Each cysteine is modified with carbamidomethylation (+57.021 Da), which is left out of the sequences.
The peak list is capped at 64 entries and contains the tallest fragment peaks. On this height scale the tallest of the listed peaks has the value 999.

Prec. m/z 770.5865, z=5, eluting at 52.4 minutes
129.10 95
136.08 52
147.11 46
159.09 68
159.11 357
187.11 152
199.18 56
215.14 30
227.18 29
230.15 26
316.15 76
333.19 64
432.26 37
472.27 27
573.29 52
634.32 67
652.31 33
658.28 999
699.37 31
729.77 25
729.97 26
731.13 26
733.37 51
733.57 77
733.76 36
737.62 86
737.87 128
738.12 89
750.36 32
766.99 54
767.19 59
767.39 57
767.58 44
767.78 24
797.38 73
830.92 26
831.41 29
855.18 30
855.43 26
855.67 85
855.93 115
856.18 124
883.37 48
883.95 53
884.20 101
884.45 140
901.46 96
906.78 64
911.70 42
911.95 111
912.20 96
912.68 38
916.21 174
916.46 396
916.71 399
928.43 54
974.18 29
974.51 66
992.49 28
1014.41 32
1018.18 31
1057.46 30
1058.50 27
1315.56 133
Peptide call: SVEITKQDTKVELETYKQTRQGLDEMYSDVWK with an M+1 precursor (medium, 70%); else SVEITKQDTKVELETYKQTRQ[+0.9840]GLDEMYSDVWK (very low, 5%); else SVEITKQDTKVELETYKQ[+0.9840]TRQGLDEMYSDVWK (very low, 5%); else another sequence or form (very low, 20%)
Observed mass: 3847.896 Da (M+1 peak)
Identified fragments for the leading candidate: 129.10 = y1-18; 136.08 = Imm-Y; 147.11 = y1; 159.09 = Imm-W; 159.11 = a2; 187.11 = b2; 316.15 = b3; 333.19 = y2; 432.26 = y3; 634.32 = y5; 766.99 = precursor-17^5+; 767.19 = precursor-17^5+ iso1; 767.39 = precursor-17^5+ iso2; 767.58 = precursor-17^5+ iso3; 797.38 = y6; 884.45 = b8-17; 901.46 = b8; 906.78 = y22^3+; 928.43 = y7; 974.18 = b25^3+; 974.51 = b25^3+ iso1; 992.49 = y16^2+; 1057.46 = y8

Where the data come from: The sample originates from Homo sapiens. The proteins were cleaved with trypsin. The data were collected using HCD fragmentation.